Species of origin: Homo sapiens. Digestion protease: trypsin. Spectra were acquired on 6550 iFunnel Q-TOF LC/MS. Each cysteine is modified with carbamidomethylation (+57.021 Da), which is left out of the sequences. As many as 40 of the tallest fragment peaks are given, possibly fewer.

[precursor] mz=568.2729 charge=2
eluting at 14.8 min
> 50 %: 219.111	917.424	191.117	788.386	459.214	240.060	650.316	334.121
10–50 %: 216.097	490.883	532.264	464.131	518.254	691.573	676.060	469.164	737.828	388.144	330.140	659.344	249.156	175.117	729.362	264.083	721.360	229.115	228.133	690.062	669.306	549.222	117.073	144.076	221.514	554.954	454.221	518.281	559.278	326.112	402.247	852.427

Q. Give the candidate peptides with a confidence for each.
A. AFEEEQNLR
Confidence: firm, 99%

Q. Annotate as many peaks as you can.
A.
m/z 175.117: y1
m/z 402.247: y3
m/z 659.344: y5
m/z 788.386: y6
m/z 917.424: y7
m/z 459.214: y7 2+
m/z 219.111: b2
m/z 330.140: b3-H2O
m/z 191.117: a2

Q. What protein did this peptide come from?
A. 4-hydroxyphenylpyruvate dioxygenase (HPD, P32754), residues 370 to 378.

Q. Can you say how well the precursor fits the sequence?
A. Calculation gives m/z 568.2726, hence an error of +0.6 ppm.